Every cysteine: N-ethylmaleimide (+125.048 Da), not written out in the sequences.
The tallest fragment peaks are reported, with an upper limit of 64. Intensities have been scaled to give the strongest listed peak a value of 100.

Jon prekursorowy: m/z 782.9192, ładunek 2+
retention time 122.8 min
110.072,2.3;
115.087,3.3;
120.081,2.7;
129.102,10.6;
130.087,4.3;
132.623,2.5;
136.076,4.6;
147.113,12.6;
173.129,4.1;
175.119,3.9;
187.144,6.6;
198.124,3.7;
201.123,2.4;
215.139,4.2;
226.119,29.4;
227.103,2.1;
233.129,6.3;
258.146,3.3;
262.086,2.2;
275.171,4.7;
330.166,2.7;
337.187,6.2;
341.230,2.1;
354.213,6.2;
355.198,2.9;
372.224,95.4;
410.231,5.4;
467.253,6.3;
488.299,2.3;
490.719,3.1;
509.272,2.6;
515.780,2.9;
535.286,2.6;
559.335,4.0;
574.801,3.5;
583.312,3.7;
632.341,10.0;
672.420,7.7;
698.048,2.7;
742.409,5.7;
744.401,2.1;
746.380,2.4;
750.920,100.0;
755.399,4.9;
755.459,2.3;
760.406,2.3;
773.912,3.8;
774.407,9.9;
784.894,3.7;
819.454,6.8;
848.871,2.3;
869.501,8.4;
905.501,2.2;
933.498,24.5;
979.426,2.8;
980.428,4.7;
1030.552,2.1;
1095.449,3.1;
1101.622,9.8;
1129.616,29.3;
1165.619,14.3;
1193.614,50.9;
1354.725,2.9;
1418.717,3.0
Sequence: RALFALM[+15.9949]NPYPQK [high, 99%]
PTMs: oxidation on M7
Chemical formula: C72H113N19O18S
Precursor error: +0.4 ppm
Share of listed intensity explained: 83%
Backbone bonds with an ion: 10 of 12
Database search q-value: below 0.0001
Protein match: Hypoxia up-regulated protein 1 (Grp170, O46067)
Observed mass: 1563.824 Da
Ions assigned: 147.113 is y1 | 275.171 is y2 | 372.224 is y3 | 535.286 is y4 | 632.341 is y5 | 746.380 is y6 | 341.230 is b3 | 488.299 is b4 | 559.335 is b5 | 672.420 is b6 | 819.454 is b7 | 410.231 is b7 2+ | 933.498 is b8 | 467.253 is b8 2+ | 1030.552 is b9 | 515.780 is b9 2+ | 1193.614 is b10 | 1418.717 is b12 | 129.102 is y1-H2O | 130.087 is y1-NH3 | 258.146 is y2-NH3 | 354.213 is y3-H2O | 355.198 is y3-NH3 | 755.459 is b7-CH4SO | 869.501 is b8-CH4SO | 1129.616 is b10-CH4SO | 1354.725 is b12-CH4SO | 905.501 is a8 | 1165.619 is a10 | 750.920 is precursor-CH4SO 2+ | 773.912 is precursor-H2O 2+ | 774.407 is precursor-NH3 2+ | 198.124 is int(PQ-CO) | 226.119 is int(PQ) | 262.086 is int(M[+15.9949]N) | 120.081 is F immonium | 136.076 is Y immonium

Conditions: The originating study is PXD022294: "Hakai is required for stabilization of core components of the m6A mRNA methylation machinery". The sample originates from Drosophila melanogaster. Conditions of this sample: strain: S2R+; material: cells; genotype: control knockdown (lacZ dsRNA). Proteolytic enzyme: trypsin. For these measurements the instrument was Q Exactive Plus and fragmentation was done by HCD.